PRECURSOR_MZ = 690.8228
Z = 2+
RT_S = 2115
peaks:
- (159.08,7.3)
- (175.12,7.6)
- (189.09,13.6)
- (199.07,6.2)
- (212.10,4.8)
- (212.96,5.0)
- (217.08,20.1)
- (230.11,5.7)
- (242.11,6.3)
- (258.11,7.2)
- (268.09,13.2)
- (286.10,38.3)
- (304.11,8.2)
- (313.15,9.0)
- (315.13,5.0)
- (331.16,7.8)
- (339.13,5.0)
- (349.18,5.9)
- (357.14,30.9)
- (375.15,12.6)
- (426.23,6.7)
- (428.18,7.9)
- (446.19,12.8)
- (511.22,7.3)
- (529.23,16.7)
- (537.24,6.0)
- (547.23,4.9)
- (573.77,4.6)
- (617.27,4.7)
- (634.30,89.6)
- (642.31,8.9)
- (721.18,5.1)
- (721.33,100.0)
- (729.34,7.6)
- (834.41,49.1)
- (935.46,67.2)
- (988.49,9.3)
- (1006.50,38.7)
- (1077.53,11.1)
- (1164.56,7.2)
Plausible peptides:
  DTSAATLSPGMSSR, probability 0.99
Modifications: none | Formula: C54H93N17O23S | Calculated mass: 1379.6351 Da | Precursor mass error: -2.9 ppm | Matched intensity: 90% | Protein: Testis expressed 264 (TEX264, Q32L30) | Residues: 237-250 | Neutral mass: 1379.631 Da
Fragment assignments: internal SA 159.08; y1 175.12; a2 189.09; b2-H2O 199.07; internal SAA-H2O 212.10; b2 217.08; internal SAA 230.11; internal SPG 242.11; b3-H2O 286.10; b3 304.11; internal TSAA 331.16; y3 349.18; b4-H2O 357.14; b4 375.15; b5-H2O 428.18; b5 446.19; b6-H2O 529.23; y5 537.24; b6 547.23; y6-NH3 617.27; y6 634.30; b7-H2O 642.31; y7 721.33; b8-H2O 729.34; y8 834.41; y9 935.46; y10-H2O 988.49; y10 1006.50; y11 1077.53; y12 1164.56

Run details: Sample from Bos taurus. Sample conditions: strain: German Holstein; material: kidney cortex and medulla; medium: total mixed ration, 15% crude protein. Proteins were proteolysed with trypsin. The data come from Q Exactive HF.